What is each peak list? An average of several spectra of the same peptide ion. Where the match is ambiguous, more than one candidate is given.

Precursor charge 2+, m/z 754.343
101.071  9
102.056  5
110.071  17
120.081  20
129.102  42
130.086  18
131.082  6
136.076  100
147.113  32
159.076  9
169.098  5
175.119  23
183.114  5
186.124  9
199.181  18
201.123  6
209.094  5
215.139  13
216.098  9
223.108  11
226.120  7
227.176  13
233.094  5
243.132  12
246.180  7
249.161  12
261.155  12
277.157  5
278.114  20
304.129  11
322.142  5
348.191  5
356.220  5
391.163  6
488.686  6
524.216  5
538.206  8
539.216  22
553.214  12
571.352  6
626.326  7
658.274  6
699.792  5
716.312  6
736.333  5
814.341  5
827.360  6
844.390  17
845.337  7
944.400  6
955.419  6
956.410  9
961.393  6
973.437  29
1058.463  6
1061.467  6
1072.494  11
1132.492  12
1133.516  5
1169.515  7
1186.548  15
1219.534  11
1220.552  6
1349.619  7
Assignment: ASYNVEGAFQASNK, carrying a sodium ion in place of a proton (+21.982 Da) at an undetermined site
Confidence in the match: very strong
Other candidates: none
From protein: Uncharacterized lipoprotein YajG (yajG, P0ADA5); Residues: 147-160
Assignments:
y1 147.113
y2 261.155
y3 348.191
y9 973.437
y10 1072.494
y11 1186.548
y12 1349.619
b2 159.076
b3 322.142
b8 814.341
b9 961.393
y1-H2O 129.102
y1-NH3 130.086
y9-H2O 955.419
y9-NH3 956.410
y11-NH3 1169.515
b3-H2O 304.129
b9-NH3 944.400
a2 131.082
internal YN 278.114
imm Q 101.071
imm F 120.081
imm Y 136.076

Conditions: The sample analysed here came from Escherichia coli. Fragmented using HCD.